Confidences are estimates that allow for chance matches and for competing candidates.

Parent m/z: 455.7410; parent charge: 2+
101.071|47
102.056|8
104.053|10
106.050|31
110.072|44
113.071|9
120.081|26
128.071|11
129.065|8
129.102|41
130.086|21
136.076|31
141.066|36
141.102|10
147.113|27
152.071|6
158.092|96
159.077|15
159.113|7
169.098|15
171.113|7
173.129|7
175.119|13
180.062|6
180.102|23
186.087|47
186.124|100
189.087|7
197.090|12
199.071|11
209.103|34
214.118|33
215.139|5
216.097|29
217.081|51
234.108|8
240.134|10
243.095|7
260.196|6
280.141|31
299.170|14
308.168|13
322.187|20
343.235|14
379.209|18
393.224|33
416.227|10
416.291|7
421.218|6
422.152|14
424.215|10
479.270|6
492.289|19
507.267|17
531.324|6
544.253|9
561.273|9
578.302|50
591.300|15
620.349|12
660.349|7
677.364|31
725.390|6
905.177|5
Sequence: NALAHAVQS [0.99]
Molecular formula: C38H63N13O13 | Precursor mass error: +0.7 ppm | Intensity explained: 47% | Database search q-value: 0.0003 | Cleavage: one end was not made by the enzyme | Order not shown by the fragments: N1-A2, A4-H5
Explained peaks:
101.071	Imm-Q
106.050	y1
110.072	Imm-H
158.092	a2
186.087	b2
216.097	y2-H2O
217.081	y2-NH3
234.108	y2
280.141	internal AHA
299.170	b3
308.168	internal HAV
322.187	internal LAH
379.209	internal AHAV
393.224	internal ALAH
479.270	a5
507.267	b5
561.273	b6-NH3
578.302	b6
660.349	b7-NH3
677.364	b7
725.390	y7

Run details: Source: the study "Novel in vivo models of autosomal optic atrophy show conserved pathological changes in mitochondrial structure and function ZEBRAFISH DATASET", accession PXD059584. This one is from Danio rerio. Recorded for this sample: material: larval heads. Peptides were generated by digestion with trypsin. For these measurements the instrument was Q Exactive. Fragment m/z values are singly charged equivalents where a charge could be assigned, and as recorded otherwise.